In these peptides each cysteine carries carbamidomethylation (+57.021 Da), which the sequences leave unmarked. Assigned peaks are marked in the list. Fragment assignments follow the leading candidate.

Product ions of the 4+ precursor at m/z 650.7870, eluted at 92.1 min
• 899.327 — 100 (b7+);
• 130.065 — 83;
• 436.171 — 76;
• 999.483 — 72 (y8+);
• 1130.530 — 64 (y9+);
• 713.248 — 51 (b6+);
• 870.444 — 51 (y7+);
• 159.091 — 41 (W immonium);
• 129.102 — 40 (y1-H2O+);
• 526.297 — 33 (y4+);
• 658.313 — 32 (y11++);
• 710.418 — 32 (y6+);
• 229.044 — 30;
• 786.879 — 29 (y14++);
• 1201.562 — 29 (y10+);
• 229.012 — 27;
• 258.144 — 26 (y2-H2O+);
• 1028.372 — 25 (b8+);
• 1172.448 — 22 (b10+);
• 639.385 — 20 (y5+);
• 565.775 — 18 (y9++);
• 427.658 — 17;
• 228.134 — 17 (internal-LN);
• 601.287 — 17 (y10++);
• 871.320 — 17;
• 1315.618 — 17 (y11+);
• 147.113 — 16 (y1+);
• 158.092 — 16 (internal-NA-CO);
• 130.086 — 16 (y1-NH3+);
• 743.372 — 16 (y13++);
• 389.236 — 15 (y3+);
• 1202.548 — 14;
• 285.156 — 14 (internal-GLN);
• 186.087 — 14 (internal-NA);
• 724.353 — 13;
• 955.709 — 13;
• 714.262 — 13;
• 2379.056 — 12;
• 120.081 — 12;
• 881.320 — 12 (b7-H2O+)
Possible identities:
* KPD[Dehydrated]CDDWESGLNAMECALHLEK, 30%
* KPDCD[Dehydrated]DWESGLNAMECALHLEK, 30%
* KPDCDD[Dehydrated]WESGLNAMECALHLEK, 30%
Species: Homo sapiens

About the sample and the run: Species sampled: Homo sapiens. The protease here was trypsin. Instrument: Orbitrap Eclipse; fragmentation: HCD.